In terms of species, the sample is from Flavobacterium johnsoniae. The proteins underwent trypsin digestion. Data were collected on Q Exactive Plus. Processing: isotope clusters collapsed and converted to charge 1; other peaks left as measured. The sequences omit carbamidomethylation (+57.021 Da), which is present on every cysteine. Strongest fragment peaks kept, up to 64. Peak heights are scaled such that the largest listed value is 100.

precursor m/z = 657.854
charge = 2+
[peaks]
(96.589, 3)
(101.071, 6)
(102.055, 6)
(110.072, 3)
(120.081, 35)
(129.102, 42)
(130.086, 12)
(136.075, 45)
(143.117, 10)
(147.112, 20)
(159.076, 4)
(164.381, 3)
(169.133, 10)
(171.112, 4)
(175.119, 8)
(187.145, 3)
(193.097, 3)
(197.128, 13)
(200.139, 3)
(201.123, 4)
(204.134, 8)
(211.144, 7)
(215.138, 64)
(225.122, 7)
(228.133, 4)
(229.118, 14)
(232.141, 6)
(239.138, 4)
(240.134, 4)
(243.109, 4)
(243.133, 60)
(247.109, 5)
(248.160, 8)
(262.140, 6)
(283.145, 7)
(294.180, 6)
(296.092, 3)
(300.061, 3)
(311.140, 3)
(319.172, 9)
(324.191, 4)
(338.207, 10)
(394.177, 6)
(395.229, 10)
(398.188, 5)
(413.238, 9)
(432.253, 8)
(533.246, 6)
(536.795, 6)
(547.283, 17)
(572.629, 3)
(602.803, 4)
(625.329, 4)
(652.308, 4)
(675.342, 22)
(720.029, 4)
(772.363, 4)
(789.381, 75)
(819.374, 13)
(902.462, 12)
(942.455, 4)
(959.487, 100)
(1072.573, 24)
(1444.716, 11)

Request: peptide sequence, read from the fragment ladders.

The precursor sits at m/z 657.854 with charge 2+, so the neutral mass is 1313.693 Da.

The y series is read from the C-terminus and starts from water plus a proton (19.018):
y1 175.119: +156.101 = R
y2 232.141: +57.022 = G
y3 319.172: +87.031 = S
y4 432.253: +113.081 = L/I
y5 547.283: +115.030 = D
y6 675.342: +128.059 = Q
y7 789.381: +114.039 = N
y8 902.462: +113.081 = L/I
y9 959.487: +57.025 = G
y10 1072.573: +113.086 = L/I
Intact peptide (MH+) less the final y ion: 242.13 = tentatively E + L/I, or K + N, order unknown

b ions: N-terminus first, starting mass one proton (1.007):
b2 243.133: +242.126 = tentatively E + L/I, or K + N, order unknown
b4 413.238: +170.105 = tentatively A + V, or G + L/I, order unknown

The steps fix <242.126>LGLNQDLSGR, where a mass stands for residues that they leave open. Mass does not tell L from I, so L stands for either.

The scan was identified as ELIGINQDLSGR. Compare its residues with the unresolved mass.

EL weighs 242.127, for the gap of 242.126.
Peptide mass: 1313.694 Da (calculated).

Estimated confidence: 0.99
Annotation:
175.119  y1 +R
232.141  y2 +G
319.172  y3 +S
432.253  y4 +L
547.283  y5 +D
675.342  y6 +Q
789.381  y7 +N
902.462  y8 +I
959.487  y9 +G
1072.573  y10 +I
536.795  y10 2+
243.133  b2 +EL
413.238  b4 +IG
772.363  y7-NH3
942.455  y9-NH3
225.122  b2-H2O
338.207  b3-H2O
395.229  b4-H2O
102.055  a1
215.138  a2
143.117  internal IG-CO
171.112  internal IG
200.139  internal IN-CO
201.123  internal LS
228.133  internal IN
229.118  internal DL
243.109  internal NQ
101.071  imm. Q